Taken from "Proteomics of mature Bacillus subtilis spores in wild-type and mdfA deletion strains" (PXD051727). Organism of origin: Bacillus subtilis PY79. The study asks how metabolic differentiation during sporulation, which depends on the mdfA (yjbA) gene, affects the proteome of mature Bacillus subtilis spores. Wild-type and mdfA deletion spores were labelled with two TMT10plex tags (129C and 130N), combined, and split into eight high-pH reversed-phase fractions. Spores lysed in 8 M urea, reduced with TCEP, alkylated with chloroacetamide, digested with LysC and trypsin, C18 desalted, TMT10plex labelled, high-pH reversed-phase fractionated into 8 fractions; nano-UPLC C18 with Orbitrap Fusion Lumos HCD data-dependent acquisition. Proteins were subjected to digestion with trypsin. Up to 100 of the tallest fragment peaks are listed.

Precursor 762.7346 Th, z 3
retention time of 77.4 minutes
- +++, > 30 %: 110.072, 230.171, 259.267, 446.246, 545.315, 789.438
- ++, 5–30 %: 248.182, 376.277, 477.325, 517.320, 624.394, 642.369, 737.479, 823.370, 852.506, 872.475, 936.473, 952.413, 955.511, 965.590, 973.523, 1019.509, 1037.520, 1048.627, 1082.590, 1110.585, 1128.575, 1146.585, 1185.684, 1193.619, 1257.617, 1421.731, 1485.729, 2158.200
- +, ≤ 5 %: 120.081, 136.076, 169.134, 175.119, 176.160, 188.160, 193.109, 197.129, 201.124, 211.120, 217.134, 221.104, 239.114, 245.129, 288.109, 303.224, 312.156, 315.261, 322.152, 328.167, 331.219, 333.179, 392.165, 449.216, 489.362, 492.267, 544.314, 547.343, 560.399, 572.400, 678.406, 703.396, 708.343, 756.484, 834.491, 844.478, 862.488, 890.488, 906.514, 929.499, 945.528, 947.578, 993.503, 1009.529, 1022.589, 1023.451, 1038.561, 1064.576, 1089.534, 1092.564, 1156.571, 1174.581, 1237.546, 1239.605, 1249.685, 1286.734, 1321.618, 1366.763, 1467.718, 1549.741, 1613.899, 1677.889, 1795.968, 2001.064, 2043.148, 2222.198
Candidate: (+229.16)-TDVPFM(+15.99)THM(+15.99)LDLFTK(+229.16)
Certainty: very high
Chemical formula: C98[13C]8H166N20[15N]2O29S2; Intensity explained: 64%; Protein match: Imidazoleglycerol-phosphate dehydratase (hisB, O34683); Organism: Bacillus subtilis; Measured neutral mass: 2285.182 Da
Peak assignments: 110.072 Imm-H; 120.081 Imm-F; 169.134 internal VP-CO; 197.129 internal VP; 211.120 internal TH-CO; 217.134 internal PF-CO; 221.104 internal TH-H2O; 230.171 whole tag; 239.114 internal TH; 245.129 internal PF; 303.224 a1; 312.156 internal DVP; 331.219 b1; 376.277 y1; 392.165 internal PFM(+15.99); 446.246 b2; 477.325 y2; 517.320 a3; 545.315 b3; 624.394 y3; 642.369 b4; 737.479 y4; 789.438 b5; 834.491 y5-H2O; 852.506 y5; 872.475 b6-CH4SO; 936.473 b6; 947.578 y6-H2O; 965.590 y6; 973.523 b7-CH4SO; 1009.529 a7; 1019.509 b7-H2O; 1037.520 b7; 1048.627 y7-CH4SO; 1110.585 b8-CH4SO; 1146.585 a8; 1156.571 b8-H2O; 1174.581 b8; 1185.684 y8-CH4SO; 1249.685 y8; 1257.617 b9-CH4SO; 1286.734 y9-CH4SO; 1321.618 b9; 1485.729 b11-CH4SO; 1549.741 b11; 1677.889 y12-CH4SO